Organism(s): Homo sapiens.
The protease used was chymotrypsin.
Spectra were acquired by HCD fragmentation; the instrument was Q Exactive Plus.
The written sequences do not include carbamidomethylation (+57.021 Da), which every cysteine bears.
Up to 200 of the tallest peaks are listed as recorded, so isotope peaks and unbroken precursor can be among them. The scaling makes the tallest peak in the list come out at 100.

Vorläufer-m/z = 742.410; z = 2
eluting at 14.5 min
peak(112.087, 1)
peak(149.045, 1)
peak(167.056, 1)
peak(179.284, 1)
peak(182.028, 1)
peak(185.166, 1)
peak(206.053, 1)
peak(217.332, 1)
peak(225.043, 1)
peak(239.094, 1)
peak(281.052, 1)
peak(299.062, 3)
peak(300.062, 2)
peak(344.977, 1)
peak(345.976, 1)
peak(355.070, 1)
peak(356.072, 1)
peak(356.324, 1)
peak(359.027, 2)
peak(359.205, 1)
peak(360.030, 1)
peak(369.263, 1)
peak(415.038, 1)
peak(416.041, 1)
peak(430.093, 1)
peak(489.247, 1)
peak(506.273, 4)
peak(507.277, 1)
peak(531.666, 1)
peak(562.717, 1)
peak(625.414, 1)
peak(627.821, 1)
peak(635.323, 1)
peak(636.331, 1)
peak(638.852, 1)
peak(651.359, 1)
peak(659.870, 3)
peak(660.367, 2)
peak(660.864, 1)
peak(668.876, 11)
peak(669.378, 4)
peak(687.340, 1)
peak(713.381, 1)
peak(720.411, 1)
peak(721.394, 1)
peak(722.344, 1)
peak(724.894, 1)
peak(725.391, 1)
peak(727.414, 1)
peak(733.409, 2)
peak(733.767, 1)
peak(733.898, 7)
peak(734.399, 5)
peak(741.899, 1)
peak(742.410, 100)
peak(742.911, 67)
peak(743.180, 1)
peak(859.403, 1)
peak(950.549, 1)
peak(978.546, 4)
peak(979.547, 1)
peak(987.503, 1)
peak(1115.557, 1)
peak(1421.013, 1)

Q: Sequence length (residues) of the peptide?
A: Residue count: 12.

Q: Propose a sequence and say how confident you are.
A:
#1 VLRQKHSEPSRF: almost certain

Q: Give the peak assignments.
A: y4 = 506.273, y6 = 722.344, y7 = 859.403, y8 = 987.503, y9 = 1115.557, y10(2+) = 636.331, b3 = 369.263, b5 = 625.414, b8 = 978.546, b11(2+) = 659.870, y4-NH3 = 489.247, y10-NH3(2+) = 627.821, b11-NH3(2+) = 651.359, a2 = 185.166, a8 = 950.549, prec-H2O(2+) = 733.409, prec-NH3(2+) = 733.898, prec(2+) = 742.410, imm. R-NH3 = 112.087, y4 M+1 = 507.277, b11(2+) M+1 = 660.367, b11(2+) M+2 = 660.864, prec-NH3(2+) M+1 = 734.399, prec(2+) M+1 = 742.911, b8 M+1 = 979.547

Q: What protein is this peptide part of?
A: Neurofilament light polypeptide (NEFL, P07196), residues 124 to 135.

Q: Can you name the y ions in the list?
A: y4, y6, y7, y8, y9 and y10.

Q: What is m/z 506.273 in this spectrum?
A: What appears at m/z 506.273 is y4, namely the last 4 residues (PSRF), charge 1+.

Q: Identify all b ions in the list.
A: b3, b5, b8 and b11.